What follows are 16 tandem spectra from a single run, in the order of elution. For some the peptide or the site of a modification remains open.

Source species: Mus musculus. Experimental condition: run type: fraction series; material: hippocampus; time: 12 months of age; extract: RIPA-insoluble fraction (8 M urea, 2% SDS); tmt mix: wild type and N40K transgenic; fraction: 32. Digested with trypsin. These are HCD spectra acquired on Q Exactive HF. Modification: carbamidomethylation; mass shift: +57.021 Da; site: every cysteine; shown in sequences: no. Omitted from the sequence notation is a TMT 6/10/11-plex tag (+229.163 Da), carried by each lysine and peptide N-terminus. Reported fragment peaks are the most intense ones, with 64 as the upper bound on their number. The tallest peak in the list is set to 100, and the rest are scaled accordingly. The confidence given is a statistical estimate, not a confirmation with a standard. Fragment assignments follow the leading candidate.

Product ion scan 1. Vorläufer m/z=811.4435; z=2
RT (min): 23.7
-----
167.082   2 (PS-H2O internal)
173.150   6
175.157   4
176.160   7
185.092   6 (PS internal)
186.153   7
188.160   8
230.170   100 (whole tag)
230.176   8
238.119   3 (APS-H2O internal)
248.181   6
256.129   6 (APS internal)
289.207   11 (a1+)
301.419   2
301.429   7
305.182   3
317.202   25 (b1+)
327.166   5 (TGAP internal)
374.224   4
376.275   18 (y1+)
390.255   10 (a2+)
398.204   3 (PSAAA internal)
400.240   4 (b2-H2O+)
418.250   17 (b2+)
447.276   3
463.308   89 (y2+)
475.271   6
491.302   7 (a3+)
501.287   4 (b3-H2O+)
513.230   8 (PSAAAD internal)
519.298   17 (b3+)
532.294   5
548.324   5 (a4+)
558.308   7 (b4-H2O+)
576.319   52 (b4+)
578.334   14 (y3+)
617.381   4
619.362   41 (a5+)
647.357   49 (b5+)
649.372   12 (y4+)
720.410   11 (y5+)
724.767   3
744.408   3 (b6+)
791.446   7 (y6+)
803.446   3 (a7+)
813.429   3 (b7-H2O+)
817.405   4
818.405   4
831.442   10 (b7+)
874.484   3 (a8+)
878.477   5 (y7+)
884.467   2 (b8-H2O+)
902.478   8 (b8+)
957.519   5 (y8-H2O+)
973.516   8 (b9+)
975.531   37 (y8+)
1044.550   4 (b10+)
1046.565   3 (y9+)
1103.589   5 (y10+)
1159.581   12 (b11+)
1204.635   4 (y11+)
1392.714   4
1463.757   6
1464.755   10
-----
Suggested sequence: STTGAPSAAADSK
Estimated confidence: 99%
Competing matches: n/a
Share of listed intensity explained: 86% | Protein's organism: Mus musculus

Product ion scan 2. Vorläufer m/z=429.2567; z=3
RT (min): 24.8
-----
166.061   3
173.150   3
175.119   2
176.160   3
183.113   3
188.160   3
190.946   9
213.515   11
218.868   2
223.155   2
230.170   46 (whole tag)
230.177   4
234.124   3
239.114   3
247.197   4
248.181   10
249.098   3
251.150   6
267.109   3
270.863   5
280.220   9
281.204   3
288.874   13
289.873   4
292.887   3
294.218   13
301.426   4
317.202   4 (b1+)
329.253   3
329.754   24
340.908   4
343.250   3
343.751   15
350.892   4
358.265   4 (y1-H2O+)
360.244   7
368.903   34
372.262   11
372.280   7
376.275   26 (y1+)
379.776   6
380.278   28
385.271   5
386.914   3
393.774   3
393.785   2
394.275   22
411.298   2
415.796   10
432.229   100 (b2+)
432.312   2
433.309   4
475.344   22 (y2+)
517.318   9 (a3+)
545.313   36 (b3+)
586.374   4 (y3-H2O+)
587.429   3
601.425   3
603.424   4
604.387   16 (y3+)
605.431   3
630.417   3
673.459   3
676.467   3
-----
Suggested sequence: SDLHEVK
Estimated confidence: 99%
Competing matches: n/a
Share of listed intensity explained: 43% | Protein's organism: Mus musculus

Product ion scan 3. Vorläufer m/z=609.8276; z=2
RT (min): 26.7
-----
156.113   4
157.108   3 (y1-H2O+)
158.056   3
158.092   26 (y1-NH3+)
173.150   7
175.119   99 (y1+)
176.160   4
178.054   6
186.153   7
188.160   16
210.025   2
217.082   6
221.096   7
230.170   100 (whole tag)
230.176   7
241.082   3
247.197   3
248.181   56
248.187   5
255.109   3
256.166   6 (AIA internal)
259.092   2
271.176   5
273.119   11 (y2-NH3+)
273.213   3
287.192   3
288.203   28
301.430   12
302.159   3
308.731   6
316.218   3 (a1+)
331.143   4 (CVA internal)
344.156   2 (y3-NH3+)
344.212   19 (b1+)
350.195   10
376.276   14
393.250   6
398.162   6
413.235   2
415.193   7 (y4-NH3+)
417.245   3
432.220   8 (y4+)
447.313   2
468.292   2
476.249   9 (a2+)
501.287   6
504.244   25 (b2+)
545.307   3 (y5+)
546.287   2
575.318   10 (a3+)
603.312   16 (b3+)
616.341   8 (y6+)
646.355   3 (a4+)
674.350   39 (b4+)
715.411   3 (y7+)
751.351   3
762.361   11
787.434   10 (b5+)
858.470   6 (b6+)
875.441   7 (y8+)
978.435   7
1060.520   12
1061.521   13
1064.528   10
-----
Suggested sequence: NCVAIAADR
Estimated confidence: 99%
Competing matches: n/a
Share of listed intensity explained: 58% | Protein's organism: Mus musculus

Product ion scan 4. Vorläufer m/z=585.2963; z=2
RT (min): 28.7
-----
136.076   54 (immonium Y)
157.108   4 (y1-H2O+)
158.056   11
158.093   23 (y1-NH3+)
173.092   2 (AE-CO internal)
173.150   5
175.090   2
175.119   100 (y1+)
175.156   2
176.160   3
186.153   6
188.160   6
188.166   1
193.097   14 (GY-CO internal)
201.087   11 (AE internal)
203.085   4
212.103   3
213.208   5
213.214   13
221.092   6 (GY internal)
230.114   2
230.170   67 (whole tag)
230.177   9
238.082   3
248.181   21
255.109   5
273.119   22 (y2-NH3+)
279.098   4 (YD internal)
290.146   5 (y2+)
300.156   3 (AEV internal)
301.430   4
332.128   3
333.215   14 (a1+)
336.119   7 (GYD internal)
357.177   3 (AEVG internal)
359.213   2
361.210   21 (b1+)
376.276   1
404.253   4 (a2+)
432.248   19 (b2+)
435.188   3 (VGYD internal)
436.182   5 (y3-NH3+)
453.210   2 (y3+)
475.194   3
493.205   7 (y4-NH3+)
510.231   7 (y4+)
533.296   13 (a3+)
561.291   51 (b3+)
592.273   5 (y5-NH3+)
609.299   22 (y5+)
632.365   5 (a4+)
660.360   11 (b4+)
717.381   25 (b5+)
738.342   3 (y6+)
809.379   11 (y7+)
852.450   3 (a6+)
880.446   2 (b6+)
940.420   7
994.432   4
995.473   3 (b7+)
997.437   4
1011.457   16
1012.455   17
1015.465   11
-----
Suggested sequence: MAEVGYDR
Estimated confidence: 99%
Competing matches: n/a
Share of listed intensity explained: 76%

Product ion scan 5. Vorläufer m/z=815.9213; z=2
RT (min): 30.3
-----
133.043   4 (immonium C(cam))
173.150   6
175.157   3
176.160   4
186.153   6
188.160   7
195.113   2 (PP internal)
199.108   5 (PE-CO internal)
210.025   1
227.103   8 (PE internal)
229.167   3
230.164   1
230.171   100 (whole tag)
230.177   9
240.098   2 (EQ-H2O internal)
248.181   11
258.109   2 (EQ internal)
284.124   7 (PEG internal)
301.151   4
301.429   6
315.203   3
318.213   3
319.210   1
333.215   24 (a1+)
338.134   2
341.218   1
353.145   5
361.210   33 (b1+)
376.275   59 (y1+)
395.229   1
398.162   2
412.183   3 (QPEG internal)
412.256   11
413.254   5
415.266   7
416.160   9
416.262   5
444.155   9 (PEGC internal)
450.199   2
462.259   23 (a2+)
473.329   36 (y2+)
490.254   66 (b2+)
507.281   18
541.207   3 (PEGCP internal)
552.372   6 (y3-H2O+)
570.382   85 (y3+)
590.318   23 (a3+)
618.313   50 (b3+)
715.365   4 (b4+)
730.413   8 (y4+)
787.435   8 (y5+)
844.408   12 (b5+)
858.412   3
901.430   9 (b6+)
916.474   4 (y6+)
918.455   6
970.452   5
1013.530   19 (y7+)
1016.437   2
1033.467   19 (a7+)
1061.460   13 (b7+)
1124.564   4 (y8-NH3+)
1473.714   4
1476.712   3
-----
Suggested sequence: MEQPEGCPPK
Estimated confidence: 99%
Competing matches: n/a
Share of listed intensity explained: 80% | Protein's organism: Mus musculus

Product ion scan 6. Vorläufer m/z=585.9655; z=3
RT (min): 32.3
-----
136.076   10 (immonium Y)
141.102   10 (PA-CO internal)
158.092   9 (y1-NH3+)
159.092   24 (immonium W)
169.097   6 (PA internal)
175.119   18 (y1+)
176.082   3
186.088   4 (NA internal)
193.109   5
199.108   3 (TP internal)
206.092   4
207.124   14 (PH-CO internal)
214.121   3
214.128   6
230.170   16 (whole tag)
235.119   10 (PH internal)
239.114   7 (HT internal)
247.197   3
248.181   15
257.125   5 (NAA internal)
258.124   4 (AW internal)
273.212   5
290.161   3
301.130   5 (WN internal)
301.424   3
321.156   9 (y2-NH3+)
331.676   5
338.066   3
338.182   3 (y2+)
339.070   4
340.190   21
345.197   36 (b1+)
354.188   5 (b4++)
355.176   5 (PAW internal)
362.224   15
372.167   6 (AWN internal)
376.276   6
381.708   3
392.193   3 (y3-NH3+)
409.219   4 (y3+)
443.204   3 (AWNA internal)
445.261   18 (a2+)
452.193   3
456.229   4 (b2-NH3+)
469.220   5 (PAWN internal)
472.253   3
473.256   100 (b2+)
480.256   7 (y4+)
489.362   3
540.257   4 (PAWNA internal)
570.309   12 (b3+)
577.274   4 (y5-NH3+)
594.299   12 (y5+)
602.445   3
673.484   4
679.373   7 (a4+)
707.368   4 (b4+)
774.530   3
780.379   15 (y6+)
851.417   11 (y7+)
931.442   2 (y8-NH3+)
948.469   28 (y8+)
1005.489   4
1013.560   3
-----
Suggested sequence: DQPHTPAWNAAYR
Estimated confidence: 99%
Competing matches: n/a
Share of listed intensity explained: 77% | Protein's organism: Mus musculus

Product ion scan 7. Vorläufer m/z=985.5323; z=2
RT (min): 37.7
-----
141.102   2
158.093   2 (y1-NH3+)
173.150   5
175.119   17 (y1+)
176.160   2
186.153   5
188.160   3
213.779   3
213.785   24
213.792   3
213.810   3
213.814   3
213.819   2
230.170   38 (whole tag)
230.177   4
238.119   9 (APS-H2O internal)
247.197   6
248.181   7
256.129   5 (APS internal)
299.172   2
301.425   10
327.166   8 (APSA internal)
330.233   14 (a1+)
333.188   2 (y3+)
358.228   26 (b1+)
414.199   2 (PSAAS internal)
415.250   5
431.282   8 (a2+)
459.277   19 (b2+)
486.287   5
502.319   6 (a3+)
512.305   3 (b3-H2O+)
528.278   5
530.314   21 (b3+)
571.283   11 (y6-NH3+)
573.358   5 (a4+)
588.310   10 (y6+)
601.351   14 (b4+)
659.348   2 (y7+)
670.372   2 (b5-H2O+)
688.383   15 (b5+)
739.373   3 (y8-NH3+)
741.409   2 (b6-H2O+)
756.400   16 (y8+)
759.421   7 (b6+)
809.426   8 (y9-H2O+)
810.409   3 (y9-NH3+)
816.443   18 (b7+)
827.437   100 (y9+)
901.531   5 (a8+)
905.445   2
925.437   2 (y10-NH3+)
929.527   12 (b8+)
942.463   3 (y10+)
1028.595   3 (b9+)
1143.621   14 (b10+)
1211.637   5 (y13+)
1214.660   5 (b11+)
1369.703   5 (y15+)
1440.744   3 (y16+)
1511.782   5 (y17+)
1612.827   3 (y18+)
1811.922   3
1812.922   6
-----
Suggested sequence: QTAASAGLVDAPAPSAASR
Estimated confidence: 99%
Competing matches: n/a
Share of listed intensity explained: 81% | Protein's organism: Mus musculus

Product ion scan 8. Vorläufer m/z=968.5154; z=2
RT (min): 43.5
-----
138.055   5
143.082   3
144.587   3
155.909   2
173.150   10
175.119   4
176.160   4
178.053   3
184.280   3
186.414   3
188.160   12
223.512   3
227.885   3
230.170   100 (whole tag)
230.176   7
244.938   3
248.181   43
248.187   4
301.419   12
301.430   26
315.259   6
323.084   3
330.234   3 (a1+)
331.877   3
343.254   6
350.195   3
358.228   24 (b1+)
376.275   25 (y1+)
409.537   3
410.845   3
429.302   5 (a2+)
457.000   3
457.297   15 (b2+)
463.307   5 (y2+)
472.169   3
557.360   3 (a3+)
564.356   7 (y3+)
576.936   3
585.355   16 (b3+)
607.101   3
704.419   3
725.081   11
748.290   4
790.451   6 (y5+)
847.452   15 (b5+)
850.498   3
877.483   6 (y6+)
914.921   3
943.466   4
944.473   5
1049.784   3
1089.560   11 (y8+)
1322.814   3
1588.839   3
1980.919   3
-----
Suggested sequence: QVQFDPDSPETSK
Estimated confidence: 90%
Competing matches: n/a
Share of listed intensity explained: 50% | Protein's organism: Mus musculus

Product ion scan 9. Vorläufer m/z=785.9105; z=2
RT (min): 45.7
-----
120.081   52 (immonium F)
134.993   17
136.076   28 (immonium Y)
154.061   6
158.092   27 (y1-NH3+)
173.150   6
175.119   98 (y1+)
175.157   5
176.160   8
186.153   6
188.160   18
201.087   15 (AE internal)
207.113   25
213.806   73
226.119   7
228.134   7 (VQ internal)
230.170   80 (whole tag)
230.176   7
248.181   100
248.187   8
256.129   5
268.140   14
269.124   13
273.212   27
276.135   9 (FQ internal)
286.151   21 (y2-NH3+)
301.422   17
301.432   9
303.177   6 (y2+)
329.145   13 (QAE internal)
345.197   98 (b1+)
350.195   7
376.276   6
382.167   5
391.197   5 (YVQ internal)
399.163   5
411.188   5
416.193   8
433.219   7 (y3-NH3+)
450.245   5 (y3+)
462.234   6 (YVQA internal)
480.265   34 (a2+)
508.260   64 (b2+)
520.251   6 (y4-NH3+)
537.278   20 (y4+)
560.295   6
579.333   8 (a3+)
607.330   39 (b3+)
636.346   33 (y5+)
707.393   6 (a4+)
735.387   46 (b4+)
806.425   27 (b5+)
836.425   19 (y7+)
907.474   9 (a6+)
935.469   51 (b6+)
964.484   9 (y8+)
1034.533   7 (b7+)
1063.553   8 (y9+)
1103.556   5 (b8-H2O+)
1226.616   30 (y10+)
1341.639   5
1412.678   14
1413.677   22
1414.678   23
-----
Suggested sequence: DYVQAEVSFQR
Estimated confidence: 99%
Competing matches: n/a
Share of listed intensity explained: 65% | Protein's organism: Mus musculus

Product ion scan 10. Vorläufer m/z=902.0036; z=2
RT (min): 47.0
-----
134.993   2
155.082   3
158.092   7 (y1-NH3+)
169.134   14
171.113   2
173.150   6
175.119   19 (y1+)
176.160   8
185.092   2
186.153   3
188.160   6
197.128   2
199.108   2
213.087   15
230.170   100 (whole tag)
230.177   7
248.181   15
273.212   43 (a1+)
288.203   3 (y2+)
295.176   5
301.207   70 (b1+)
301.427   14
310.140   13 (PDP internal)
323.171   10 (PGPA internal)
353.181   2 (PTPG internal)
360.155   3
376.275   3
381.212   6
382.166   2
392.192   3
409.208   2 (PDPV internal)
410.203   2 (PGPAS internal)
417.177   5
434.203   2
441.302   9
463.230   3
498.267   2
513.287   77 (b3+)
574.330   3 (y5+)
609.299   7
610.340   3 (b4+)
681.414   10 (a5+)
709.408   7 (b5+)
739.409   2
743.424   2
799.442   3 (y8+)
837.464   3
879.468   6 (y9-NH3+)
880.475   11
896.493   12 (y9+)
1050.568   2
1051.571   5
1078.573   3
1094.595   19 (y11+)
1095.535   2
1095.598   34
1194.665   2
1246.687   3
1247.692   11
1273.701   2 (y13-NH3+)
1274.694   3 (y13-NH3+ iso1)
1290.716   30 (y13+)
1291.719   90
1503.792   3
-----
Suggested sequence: APDPVPTPGPASAQLR
Estimated confidence: 99%
Competing matches: n/a
Share of listed intensity explained: 58% | Protein's organism: Mus musculus

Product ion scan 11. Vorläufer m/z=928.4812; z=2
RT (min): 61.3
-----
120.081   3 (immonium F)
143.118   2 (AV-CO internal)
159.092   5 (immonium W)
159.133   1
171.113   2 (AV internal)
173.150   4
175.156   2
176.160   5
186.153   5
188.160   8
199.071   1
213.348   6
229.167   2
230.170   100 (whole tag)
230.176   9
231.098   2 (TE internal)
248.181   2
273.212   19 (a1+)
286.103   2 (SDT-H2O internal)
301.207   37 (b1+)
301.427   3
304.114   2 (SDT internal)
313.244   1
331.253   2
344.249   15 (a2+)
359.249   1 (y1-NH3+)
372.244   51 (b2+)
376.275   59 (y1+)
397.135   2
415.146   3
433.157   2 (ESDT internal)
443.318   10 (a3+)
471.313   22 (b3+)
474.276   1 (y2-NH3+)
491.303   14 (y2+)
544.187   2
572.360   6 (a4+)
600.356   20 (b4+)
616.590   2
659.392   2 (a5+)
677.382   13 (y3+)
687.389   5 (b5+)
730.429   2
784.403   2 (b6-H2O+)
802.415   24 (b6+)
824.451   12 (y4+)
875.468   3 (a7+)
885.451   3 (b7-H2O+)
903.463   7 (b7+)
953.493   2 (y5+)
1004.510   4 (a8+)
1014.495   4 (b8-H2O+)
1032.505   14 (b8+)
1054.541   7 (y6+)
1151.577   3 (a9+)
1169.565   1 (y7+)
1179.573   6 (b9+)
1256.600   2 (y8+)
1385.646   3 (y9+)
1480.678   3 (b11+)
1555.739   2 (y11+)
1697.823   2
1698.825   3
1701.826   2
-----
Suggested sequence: AAVESDTEFWDK
Estimated confidence: 99%
Competing matches: n/a
Share of listed intensity explained: 88% | Protein's organism: Mus musculus

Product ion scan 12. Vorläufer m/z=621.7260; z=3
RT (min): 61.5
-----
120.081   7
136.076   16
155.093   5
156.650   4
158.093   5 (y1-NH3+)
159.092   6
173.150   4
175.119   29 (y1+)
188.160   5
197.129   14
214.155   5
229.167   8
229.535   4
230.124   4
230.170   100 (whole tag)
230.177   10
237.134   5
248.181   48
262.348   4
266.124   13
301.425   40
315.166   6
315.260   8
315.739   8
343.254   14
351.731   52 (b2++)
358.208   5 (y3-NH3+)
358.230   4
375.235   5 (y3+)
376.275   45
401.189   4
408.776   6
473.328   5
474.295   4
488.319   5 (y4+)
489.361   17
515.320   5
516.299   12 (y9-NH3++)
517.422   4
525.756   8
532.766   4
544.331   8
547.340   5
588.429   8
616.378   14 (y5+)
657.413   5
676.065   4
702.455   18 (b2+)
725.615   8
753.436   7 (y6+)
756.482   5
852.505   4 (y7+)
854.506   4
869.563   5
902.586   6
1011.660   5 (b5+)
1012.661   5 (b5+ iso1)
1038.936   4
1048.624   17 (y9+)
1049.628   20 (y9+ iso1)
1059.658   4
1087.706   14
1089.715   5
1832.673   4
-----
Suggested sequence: KDIPVVHQLLSR
Estimated confidence: 99%
Competing matches: n/a
Share of listed intensity explained: 41% | Protein's organism: Mus musculus

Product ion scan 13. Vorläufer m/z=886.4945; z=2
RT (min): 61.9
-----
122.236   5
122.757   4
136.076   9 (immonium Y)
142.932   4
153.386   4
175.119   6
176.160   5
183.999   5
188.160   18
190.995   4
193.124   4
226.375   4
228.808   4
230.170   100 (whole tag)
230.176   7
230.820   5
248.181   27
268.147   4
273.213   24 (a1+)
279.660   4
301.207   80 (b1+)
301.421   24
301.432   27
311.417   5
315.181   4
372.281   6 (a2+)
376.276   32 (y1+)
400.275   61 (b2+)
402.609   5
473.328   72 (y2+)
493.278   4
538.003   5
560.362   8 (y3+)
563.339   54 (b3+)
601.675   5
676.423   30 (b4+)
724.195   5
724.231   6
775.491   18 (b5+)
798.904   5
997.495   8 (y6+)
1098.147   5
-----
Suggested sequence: AVYLVCNYSPK
Estimated confidence: 99%
Competing matches: n/a
Share of listed intensity explained: 70%

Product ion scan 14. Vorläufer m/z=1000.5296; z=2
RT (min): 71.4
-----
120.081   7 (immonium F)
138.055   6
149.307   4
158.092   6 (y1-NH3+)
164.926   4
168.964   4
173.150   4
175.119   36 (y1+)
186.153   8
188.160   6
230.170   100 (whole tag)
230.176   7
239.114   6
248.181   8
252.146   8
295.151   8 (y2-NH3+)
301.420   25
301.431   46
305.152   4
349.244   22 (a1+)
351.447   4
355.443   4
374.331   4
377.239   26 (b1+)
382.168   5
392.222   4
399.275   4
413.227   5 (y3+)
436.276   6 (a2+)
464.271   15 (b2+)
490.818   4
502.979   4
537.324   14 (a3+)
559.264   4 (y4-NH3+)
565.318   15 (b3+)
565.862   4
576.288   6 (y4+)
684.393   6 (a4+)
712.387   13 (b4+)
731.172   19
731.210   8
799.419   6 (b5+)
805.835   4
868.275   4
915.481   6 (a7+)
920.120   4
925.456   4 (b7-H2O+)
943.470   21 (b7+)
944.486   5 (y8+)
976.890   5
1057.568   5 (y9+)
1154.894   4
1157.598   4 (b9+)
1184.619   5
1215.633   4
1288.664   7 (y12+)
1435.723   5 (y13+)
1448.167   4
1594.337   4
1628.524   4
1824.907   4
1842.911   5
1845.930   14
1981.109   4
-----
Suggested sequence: FSTFSGSITGPLYTHR
Estimated confidence: 99%
Competing matches: n/a
Share of listed intensity explained: 56% | Protein's organism: Mus musculus

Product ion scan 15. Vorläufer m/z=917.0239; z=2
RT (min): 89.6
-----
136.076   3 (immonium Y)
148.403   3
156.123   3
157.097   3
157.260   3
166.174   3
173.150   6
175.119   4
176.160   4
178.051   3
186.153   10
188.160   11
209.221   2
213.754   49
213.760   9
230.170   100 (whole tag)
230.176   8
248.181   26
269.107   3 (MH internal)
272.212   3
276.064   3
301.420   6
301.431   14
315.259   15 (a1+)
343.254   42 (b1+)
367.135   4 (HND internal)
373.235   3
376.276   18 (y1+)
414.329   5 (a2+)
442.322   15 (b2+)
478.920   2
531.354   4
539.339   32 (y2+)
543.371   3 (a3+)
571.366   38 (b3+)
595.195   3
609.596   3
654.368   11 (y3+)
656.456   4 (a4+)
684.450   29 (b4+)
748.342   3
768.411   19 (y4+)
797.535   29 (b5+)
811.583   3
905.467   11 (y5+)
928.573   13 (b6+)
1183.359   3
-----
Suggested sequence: LVELLMHNDYK
Estimated confidence: 99%
Competing matches: n/a
Share of listed intensity explained: 67%

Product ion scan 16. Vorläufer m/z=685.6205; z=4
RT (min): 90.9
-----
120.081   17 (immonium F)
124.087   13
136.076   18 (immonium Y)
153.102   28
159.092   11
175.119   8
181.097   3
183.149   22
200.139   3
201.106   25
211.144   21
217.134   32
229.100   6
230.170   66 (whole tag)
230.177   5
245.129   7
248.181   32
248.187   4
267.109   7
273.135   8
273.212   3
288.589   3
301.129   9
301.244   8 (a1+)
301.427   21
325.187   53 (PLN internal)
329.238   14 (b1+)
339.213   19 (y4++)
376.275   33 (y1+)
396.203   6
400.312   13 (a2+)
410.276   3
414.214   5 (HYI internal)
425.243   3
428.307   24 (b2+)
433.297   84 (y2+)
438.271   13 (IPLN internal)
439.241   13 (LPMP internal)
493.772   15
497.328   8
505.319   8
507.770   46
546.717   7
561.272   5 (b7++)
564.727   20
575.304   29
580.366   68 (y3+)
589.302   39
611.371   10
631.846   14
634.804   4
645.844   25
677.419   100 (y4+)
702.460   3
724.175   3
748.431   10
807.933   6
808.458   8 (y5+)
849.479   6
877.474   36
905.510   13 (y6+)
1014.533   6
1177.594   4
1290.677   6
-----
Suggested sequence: VVCNH[Oxidation]EHYIPLNLPMPFGK
Estimated confidence: 40%
Competing matches: VVCNHEH[Oxidation]YIPLNLPMPFGK (40%); VVCNHEHYIPLNLPM[Oxidation]PFGK (10%); VVCNHEHYIP[Oxidation]LNLPMPFGK (10%)
Protein's organism: Mus musculus